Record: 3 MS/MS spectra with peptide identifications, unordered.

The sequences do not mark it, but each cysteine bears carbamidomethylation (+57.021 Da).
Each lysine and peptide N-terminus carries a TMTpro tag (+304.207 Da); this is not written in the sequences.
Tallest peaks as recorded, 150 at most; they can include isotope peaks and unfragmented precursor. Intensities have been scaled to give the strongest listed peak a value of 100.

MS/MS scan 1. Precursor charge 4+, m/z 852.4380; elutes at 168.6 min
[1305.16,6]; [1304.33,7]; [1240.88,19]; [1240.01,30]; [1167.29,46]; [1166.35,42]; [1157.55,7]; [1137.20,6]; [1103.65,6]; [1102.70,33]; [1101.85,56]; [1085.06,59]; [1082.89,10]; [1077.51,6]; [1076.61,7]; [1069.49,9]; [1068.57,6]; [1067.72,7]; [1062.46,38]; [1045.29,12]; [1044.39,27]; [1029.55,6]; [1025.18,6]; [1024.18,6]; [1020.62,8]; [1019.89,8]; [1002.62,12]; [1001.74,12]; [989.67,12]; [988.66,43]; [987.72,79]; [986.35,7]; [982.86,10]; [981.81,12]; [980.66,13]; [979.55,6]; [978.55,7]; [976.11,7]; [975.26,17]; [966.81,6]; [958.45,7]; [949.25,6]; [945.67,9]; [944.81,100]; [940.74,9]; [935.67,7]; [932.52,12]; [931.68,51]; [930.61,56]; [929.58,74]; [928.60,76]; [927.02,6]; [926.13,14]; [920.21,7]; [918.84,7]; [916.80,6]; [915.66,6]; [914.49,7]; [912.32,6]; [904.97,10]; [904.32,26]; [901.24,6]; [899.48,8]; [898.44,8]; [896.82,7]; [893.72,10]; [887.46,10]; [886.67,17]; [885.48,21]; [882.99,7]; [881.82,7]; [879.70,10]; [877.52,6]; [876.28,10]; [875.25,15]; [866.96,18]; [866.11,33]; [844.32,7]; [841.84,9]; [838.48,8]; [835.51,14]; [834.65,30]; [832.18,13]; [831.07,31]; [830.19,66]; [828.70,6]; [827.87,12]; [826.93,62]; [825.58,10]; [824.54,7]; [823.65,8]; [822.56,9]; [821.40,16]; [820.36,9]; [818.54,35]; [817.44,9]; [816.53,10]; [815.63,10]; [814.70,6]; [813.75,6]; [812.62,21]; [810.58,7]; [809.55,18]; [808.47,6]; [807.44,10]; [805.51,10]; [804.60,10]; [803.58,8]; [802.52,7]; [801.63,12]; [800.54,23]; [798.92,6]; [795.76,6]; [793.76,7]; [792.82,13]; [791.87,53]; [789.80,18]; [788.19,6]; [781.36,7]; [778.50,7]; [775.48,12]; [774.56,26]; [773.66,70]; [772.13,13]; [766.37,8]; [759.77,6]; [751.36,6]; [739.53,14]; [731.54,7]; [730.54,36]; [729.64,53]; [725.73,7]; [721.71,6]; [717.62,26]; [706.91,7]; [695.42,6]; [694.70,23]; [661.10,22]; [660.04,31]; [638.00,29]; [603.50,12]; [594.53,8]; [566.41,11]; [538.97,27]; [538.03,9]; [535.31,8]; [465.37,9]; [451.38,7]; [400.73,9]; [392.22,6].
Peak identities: 538.03 = y9^2, 694.70 = y12^2 +LSL, 773.66 = y14^2 +SA, 830.19 = y15^2 +L, 987.72 = y18^2 +DSL, 1044.39 = y19^2 +L, 1101.85 = y20^2 +D, 1166.35 = y21^2 +E, 1240.01 = y22^2 +F, 826.93 = y22^3, 1304.33 = y23^2 +E, 566.41 = b3 +GFG, 729.64 = b4 +Y, 800.54 = b5 +A, 1076.61 = b7 +EF, 975.26 = b15^2, 1167.29 = b19^2, 801.63 = b5 isotope, 1077.51 = b7 isotope
Match: GFGYAEFEDLDSLLSALSLNEESLGNRR - 90%
Bonds covered: 13 of 27
Measured neutral mass: 3405.723 Da
Stretches of unproven order: G1-G3, D11-L13, L17-L19, N20-R28

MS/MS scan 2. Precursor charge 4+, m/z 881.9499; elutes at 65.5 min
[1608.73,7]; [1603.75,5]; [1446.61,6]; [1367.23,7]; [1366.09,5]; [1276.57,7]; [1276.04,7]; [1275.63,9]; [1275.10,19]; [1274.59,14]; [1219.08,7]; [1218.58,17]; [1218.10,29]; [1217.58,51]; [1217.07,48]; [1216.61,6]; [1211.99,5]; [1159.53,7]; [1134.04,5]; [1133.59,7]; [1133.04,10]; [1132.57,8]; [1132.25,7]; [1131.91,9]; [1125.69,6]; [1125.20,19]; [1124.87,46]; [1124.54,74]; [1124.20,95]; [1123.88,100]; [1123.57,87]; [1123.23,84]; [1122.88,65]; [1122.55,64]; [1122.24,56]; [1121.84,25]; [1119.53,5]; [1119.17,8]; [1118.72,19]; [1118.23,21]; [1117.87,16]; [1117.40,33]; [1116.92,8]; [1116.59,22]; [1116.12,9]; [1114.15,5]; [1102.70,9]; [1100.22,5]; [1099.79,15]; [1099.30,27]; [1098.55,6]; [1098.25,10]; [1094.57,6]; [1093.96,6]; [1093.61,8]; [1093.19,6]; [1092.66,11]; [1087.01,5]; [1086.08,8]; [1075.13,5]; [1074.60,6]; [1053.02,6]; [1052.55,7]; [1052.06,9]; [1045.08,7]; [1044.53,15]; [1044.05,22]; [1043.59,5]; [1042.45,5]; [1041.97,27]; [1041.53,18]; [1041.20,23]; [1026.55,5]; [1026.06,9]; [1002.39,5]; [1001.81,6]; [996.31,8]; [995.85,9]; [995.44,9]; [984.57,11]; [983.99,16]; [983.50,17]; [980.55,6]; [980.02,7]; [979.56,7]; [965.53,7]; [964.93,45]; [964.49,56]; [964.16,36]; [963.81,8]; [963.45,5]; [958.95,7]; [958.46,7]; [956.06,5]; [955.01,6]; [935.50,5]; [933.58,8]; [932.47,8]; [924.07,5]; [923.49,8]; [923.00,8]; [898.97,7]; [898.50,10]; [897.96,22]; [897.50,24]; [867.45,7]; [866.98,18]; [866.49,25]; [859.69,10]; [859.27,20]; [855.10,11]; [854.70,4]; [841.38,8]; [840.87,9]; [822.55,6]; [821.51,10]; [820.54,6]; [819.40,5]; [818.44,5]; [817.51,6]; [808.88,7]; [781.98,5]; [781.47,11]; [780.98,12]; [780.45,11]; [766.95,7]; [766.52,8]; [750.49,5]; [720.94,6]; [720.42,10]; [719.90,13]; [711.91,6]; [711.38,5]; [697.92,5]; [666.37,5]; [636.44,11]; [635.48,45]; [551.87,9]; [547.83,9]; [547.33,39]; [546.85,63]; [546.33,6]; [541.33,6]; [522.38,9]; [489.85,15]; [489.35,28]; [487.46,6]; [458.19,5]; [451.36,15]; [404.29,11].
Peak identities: 451.36 = y1 +K, 522.38 = y2 +A, 635.48 = y3 +L, 750.49 = y4 +D, 821.51 = y5 +A, 489.35 = y6^2 +R, 1092.66 = y7 +D, 546.85 = y7^2, 719.90 = y10^2 +CAD, 840.87 = y12^2 +LE, 897.50 = y13^2 +L, 955.01 = y14^2 +D, 983.50 = y15^2 +G, 1052.06 = y16^2 +H, 1131.91 = y17^2 +C, 404.29 = b1 +V, 541.33 = b2 +H, 1102.70 = b4 +KE, 551.87 = b4^2, 780.45 = b7^2 +CCH, 866.49 = b9^2 +GD, 923.00 = b10^2 +L, 979.56 = b11^2 +L, 1044.05 = b12^2 +E, 1123.88 = b13^2 +C, 1159.53 = b14^2 +A, 1217.58 = b15^2 +D, 1274.59 = b16^2 +D, 964.49 = b19^3 +RAD, 636.44 = y3 isotope, 822.55 = y5 isotope
Match: VHKECCHGDLLECADDRADLAK - 99%
Bonds covered: 20 of 21
Measured neutral mass: 3523.770 Da
Stretches of unproven order: K3-E4

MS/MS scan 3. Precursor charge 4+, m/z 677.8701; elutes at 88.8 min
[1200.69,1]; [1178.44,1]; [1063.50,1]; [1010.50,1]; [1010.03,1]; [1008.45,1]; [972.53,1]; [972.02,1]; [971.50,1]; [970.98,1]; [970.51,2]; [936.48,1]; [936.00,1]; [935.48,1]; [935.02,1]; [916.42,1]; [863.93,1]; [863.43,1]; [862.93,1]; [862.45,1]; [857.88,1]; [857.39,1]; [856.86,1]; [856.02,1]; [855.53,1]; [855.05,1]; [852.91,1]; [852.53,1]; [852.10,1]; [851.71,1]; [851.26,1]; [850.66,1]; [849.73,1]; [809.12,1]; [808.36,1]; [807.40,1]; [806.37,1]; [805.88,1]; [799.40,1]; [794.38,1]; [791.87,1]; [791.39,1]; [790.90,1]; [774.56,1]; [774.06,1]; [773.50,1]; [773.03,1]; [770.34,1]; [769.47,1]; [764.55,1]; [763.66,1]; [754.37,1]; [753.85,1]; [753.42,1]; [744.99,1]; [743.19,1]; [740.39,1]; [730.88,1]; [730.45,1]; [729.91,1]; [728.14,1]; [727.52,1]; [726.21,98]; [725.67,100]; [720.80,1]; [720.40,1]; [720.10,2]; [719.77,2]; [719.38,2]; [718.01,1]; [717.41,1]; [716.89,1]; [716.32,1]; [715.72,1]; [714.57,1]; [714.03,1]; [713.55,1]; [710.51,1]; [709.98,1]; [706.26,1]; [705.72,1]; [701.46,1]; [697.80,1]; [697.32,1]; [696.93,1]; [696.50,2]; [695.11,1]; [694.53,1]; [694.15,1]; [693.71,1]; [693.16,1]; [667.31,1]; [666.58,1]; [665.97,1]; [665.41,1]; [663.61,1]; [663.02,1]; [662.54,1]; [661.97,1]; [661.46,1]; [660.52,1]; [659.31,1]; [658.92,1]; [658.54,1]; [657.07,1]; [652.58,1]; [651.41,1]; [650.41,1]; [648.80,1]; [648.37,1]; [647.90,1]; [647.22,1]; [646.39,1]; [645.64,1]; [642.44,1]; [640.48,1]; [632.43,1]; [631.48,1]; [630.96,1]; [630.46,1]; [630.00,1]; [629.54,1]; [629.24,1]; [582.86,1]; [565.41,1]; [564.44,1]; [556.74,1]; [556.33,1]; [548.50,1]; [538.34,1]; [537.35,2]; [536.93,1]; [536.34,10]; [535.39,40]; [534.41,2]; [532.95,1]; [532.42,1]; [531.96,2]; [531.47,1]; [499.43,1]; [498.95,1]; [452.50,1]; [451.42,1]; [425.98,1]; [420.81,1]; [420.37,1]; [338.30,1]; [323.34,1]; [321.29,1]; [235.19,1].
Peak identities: 535.39 = b2 +DD, 726.21 = b10^2, 536.34 = b2 isotope
Match: DDPHACYSTVFDKLK - 90%
Bonds covered: 2 of 14
Measured neutral mass: 2707.451 Da
Stretches of unproven order: D1-D2, P3-V10, F11-K15

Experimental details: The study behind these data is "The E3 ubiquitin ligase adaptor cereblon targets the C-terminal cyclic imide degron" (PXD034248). The sample analysed here came from Homo sapiens. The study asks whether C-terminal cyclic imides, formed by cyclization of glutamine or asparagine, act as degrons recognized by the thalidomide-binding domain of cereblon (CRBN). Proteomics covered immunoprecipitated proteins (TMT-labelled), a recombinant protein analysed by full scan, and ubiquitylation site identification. Proteolysis was carried out with trypsin. How were the ions fragmented? By CID. Fragment tolerance: 0.5 m/z.